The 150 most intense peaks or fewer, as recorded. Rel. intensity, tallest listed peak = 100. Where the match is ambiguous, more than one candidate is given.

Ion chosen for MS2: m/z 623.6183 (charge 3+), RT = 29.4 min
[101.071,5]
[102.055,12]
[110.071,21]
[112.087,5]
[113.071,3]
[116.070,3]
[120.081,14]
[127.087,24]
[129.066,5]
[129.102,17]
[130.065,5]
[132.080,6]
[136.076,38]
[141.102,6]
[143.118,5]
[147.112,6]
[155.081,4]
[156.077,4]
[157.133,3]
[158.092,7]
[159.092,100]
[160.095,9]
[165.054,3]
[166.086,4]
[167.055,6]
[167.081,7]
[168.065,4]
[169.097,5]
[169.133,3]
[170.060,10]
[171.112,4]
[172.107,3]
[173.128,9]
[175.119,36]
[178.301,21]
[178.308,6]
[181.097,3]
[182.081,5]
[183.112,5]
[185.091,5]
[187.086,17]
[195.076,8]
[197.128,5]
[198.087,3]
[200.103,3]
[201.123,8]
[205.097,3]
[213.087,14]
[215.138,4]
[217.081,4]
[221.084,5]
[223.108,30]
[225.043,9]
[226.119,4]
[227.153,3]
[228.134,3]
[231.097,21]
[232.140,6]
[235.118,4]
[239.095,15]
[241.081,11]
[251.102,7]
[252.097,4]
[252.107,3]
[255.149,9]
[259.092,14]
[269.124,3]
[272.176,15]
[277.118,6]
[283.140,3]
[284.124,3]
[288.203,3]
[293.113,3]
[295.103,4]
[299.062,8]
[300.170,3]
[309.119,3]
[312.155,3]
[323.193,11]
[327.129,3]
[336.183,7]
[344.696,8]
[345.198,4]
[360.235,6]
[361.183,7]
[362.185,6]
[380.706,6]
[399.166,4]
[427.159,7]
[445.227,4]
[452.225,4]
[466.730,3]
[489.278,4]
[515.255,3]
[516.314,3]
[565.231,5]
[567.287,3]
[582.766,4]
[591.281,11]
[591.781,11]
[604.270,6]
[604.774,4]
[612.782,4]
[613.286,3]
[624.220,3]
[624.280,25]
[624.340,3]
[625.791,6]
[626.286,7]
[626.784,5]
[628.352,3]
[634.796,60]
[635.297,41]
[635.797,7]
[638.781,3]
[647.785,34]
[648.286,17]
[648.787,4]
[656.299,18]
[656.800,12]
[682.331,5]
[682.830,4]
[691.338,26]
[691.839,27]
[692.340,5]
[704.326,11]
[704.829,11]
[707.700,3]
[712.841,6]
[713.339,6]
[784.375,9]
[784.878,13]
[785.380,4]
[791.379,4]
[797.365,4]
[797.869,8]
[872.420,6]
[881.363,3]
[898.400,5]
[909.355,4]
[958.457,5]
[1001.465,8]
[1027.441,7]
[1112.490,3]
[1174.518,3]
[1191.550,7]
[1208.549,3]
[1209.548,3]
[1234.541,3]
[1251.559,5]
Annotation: -
Peptide call: not identified
Precursor neutral mass: 1867.833 Da

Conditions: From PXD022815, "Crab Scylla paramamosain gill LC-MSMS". Taxon: Scylla paramamosain. Proteolysis was carried out with trypsin. Fragmentation: HCD; instrument: Orbitrap Fusion Lumos.